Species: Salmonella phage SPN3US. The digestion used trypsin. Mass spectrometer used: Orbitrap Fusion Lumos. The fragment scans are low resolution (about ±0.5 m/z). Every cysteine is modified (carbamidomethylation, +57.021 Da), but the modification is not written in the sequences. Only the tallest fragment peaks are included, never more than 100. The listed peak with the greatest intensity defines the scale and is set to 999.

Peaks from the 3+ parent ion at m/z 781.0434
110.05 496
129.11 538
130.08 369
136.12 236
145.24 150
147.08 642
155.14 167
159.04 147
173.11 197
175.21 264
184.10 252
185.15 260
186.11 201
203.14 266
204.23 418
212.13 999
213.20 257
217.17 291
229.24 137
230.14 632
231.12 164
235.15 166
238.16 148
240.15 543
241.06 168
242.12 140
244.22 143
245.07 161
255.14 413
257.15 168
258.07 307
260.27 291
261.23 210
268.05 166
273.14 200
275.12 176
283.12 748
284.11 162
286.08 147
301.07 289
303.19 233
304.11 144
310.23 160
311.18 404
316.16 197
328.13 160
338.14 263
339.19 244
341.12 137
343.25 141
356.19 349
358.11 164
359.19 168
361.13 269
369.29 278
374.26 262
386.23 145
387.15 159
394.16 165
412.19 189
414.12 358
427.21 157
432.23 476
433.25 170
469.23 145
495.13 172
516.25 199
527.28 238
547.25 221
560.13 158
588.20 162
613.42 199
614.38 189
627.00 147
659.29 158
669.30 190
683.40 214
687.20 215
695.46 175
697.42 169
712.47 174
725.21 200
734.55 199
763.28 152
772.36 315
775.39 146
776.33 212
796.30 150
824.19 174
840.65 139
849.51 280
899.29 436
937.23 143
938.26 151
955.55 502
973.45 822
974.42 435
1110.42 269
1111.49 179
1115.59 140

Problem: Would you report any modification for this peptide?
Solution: Negative.

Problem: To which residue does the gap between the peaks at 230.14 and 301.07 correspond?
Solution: The spacing of 70.93 matches alanine (A), whose residue mass is 71.04.

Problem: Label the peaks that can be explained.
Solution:
* 147.08 = y1 +K
* 260.27 = y2 +I
* 361.13 = y3 +T
* 547.25 = y5 +DA
* 775.39 = y7 +EV
* 973.45 = y9 +PT
* 1110.42 = y10 +H
* 734.55 = y13²⁺ +YGH
* 849.51 = y15²⁺ +DD
* 899.29 = y16²⁺ +V
* 129.11 = b2 +AG
* 230.14 = b3 +T
* 301.07 = b4 +A
* 343.25 = y3-H2O
* 212.13 = b3-H2O
* 283.12 = b4-H2O
* 527.28 = b6-H2O
* 432.23 = y4 or b5
* 955.55 = y17²⁺ or b18²⁺
* 110.05 = H immonium
* 136.12 = Y immonium
* 974.42 = y9+i
* 1111.49 = y10+i

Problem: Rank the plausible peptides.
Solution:
  AGTAMLVDDYGHHPTEVDATIK	high, 99%

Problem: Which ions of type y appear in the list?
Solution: y1, y2, y3, y5, y7, y9, y10, y13, y15 and y16.

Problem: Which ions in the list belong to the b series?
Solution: b2, b3 and b4.

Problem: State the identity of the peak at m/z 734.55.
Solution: m/z 734.55 is labelled y13²⁺, which refers to the last 13 residues (YGHHPTEVDATIK), charge 2+.